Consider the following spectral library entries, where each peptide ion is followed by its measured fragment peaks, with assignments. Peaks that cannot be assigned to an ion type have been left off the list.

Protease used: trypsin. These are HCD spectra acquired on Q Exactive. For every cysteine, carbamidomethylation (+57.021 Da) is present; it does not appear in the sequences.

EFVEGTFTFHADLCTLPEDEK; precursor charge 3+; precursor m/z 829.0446
187.144 ... 12 "TL-CO internal" / 197.128 ... 13 "TL-H2O internal" / 199.108 ... 6 "PE-CO internal" / 201.123 ... 14 "VE-CO internal" / 209.103 ... 6 "HA internal" /
215.139 ... 12 "TL internal" / 227.102 ... 9 "PE internal" / 229.118 ... 18 "VE internal" / 249.123 ... 85 "a2" / 258.145 ... 21 "y2-H2O" /
259.107 ... 18 "b2-H2O" / 276.155 ... 23 "y2" / 277.118 ... 47 "b2" / 285.134 ... 6 "FH internal" / 342.129 ... 21 "PED internal" /
358.176 ... 16 "b3-H2O" / 376.186 ... 5 "b3" / 391.182 ... 16 "y3" / 471.172 ... 19 "PEDE internal" / 599.265 ... 11 "y5-H2O" /
617.277 ... 100 "y5" / 714.324 ... 8 "y12²⁺" / 730.363 ... 10 "y6" / 831.411 ... 6 "y7" / 990.955 ... 9 "y17²⁺" /
991.453 ... 20 "y17²⁺ 13C" / 1046.469 ... 9 "y18-H2O²⁺" / 1055.471 ... 5 "y18²⁺" / 1104.523 ... 7 "y9" / 1219.549 ... 9 "y10" /
1290.586 ... 9 "y11" / 1427.639 ... 7 "y12"
Conf.: confident

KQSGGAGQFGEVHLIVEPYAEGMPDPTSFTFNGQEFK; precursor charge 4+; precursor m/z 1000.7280
286.140 ... 9 "GEV internal" / 294.180 ... 34 "y2" / 332.160 ... 23 "PYA internal" / 405.212 ... 23 "y3-H2O" / 411.186 ... 14 "PDPT internal" /
421.171 ... 11 "YAEG internal" / 423.224 ... 12 "y3" / 433.207 ... 13 "FGEV internal" / 461.203 ... 30 "EPYA internal" / 463.303 ... 9 "VHLI internal" /
518.224 ... 29 "PYAEG internal" / 608.302 ... 29 "y5" / 642.309 ... 36 "b13²⁺" / 692.829 ... 10 "y12-H2O²⁺" / 698.850 ... 27 "b14²⁺" /
699.353 ... 28 "b14²⁺ 13C" / 701.833 ... 49 "y12²⁺" / 714.350 ... 11 "b8" / 722.345 ... 29 "y6" / 755.393 ... 31 "b15²⁺" /
755.894 ... 33 "b15²⁺ 13C" / 798.868 ... 9 "y14-H2O²⁺" / 804.928 ... 30 "b16²⁺" / 807.874 ... 43 "y14²⁺" / 869.452 ... 83 "b17²⁺" /
869.950 ... 100 "b17²⁺ 13C" / 970.460 ... 46 "y8" / 1035.024 ... 18 "b20²⁺" / 1035.526 ... 29 "b20²⁺ 13C" / 1117.527 ... 22 "y9" /
1128.059 ... 36 "b22²⁺" / 1128.557 ... 57 "b22²⁺ 13C" / 1146.554 ... 16 "b12" / 1193.575 ... 15 "b23²⁺" / 1194.078 ... 39 "b23²⁺ 13C" /
1204.561 ... 36 "y10" / 1305.608 ... 12 "y11" / 1385.645 ... 9 "y12-NH3" / 1396.689 ... 9 "b14" / 1397.697 ... 11 "b14 13C" /
1402.662 ... 51 "y12" / 1403.667 ... 55 "y12 13C" / 1608.847 ... 11 "b16" / 1614.740 ... 56 "y14" / 1615.743 ... 63 "y14 13C" /
1737.884 ... 16 "b17" / 1738.896 ... 20 "b17 13C"
Conf.: confident

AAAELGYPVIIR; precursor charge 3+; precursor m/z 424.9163
102.055 ... 3 "Imm-E" / 115.087 ... 24 "a2" / 136.076 ... 100 "Imm-Y" / 143.081 ... 18 "b2" / 143.118 ... 10 "LG-CO internal" /
158.092 ... 4 "y1-NH3" / 169.133 ... 25 "PV-CO internal" / 171.113 ... 5 "LG internal" / 173.092 ... 7 "AE-CO internal" / 175.119 ... 32 "y1" /
197.128 ... 15 "PV internal" / 199.180 ... 6 "II-CO internal" / 201.087 ... 11 "AE internal" / 214.118 ... 4 "b3" / 227.175 ... 3 "II internal" /
261.124 ... 2 "YP internal" / 271.176 ... 8 "y2-NH3" / 272.124 ... 4 "AAE internal" / 288.203 ... 9 "y2" / 299.207 ... 26 "y5²⁺" /
310.212 ... 4 "PVI internal" / 314.170 ... 4 "AEL internal" / 401.287 ... 39 "y3" / 500.355 ... 23 "y4" / 597.408 ... 44 "y5" /
817.491 ... 7 "y7" / 930.575 ... 3 "y8"
Conf.: confident

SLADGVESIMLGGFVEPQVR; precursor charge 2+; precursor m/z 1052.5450
157.097 ... 4 "GV internal" / 173.128 ... 16 "a2" / 175.119 ... 17 "y1" / 201.123 ... 15 "b2" / 226.118 ... 11 "PQ internal" /
227.102 ... 3 "EP internal" / 229.118 ... 5 "VE internal" / 244.093 ... 7 "ADG internal" / 254.149 ... 4 "b3-H2O" / 272.124 ... 6 "DGV internal" /
272.160 ... 5 "b3" / 274.186 ... 5 "y2" / 286.139 ... 4 "GVE internal" / 325.186 ... 4 "PQV internal" / 343.160 ... 5 "ADGV internal" /
355.160 ... 7 "EPQ internal" / 369.176 ... 7 "b4-H2O" / 387.186 ... 8 "b4" / 401.166 ... 4 "DGVE internal" / 426.198 ... 18 "b5-H2O" /
444.208 ... 7 "b5" / 454.230 ... 4 "VEPQ internal" / 482.272 ... 16 "y4-NH3" / 499.298 ... 100 "y4" / 515.283 ... 8 "a6" /
525.266 ... 12 "b6-H2O" / 543.277 ... 8 "b6" / 628.341 ... 20 "y5" / 654.310 ... 6 "b7-H2O" / 672.321 ... 6 "b7" /
727.408 ... 14 "y6" / 741.340 ... 7 "b8-H2O" / 759.351 ... 4 "b8" / 854.424 ... 6 "b9-H2O" / 874.478 ... 8 "y7" /
931.500 ... 29 "y8" / 988.520 ... 88 "y9" / 1101.604 ... 38 "y10" / 1232.645 ... 70 "y11" / 1345.728 ... 19 "y12" /
1432.760 ... 29 "y13" / 1543.787 ... 3 "y14-H2O" / 1561.803 ... 35 "y14" / 1717.895 ... 4 "y16"
Conf.: confident

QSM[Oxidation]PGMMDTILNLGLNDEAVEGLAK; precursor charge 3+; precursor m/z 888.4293
198.087 ... 13 "b2-H2O" / 200.139 ... 36 "y2-H2O" / 201.123 ... 43 "y2-NH3" / 216.098 ... 36 "b2" / 218.150 ... 39 "y2" /
285.155 ... 15 "NLG internal" / 302.114 ... 13 "M[Oxidation]PG internal" / 346.106 ... 15 "b3-NH3" / 363.133 ... 17 "b3" / 388.255 ... 46 "y4" /
499.194 ... 65 "b5-H2O" / 500.180 ... 30 "b5-NH3" / 517.204 ... 45 "b5" / 517.298 ... 61 "y5" / 532.189 ... 31 "PGMMD internal" /
687.403 ... 27 "y7" / 816.443 ... 26 "y8" / 931.470 ... 30 "y9" / 977.352 ... 28 "b9-H2O" / 1045.516 ... 63 "y10" /
1158.605 ... 15 "y11" / 1215.622 ... 100 "y12" / 1442.744 ... 31 "y14"
Conf.: confident

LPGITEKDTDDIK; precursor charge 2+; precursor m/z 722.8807
127.086 ... 6 "PG-CO internal" / 129.102 ... 65 "y1-H2O" / 130.086 ... 47 "y1-NH3" / 143.118 ... 9 "GI-CO internal" / 147.113 ... 84 "y1" /
155.081 ... 47 "PG internal" / 171.113 ... 4 "GI internal" / 183.149 ... 31 "a2" / 211.144 ... 22 "b2" / 217.082 ... 4 "DT internal" /
240.170 ... 18 "a3" / 242.186 ... 11 "y2-H2O" / 250.154 ... 4 "b3-H2O" / 260.197 ... 100 "y2" / 268.165 ... 59 "b3" /
332.108 ... 7 "DTD internal" / 353.254 ... 31 "a4" / 369.212 ... 6 "PGIT internal" / 375.223 ... 16 "y3" / 381.249 ... 9 "b4" /
447.135 ... 6 "DTDD internal" / 498.255 ... 7 "PGITE internal" / 532.758 ... 7 "y9²⁺" / 589.301 ... 5 "y10²⁺" / 591.298 ... 18 "y5" /
593.285 ... 11 "b11²⁺" / 617.811 ... 12 "y11²⁺" / 626.354 ... 5 "PGITEK internal" / 657.332 ... 10 "y12-H2O²⁺" / 666.337 ... 81 "y12²⁺" /
688.312 ... 6 "y6-H2O" / 706.324 ... 13 "y6" / 713.876 ... 6 "precursor-H2O²⁺" / 714.375 ... 8 "precursor-H2O²⁺ 13C" / 834.420 ... 14 "y7" /
854.459 ... 4 "b8" / 963.462 ... 10 "y8" / 1064.510 ... 33 "y9" / 1070.534 ... 5 "b10" / 1167.553 ... 3 "b11-H2O" /
1185.563 ... 22 "b11" / 1234.616 ... 17 "y11"
Conf.: confident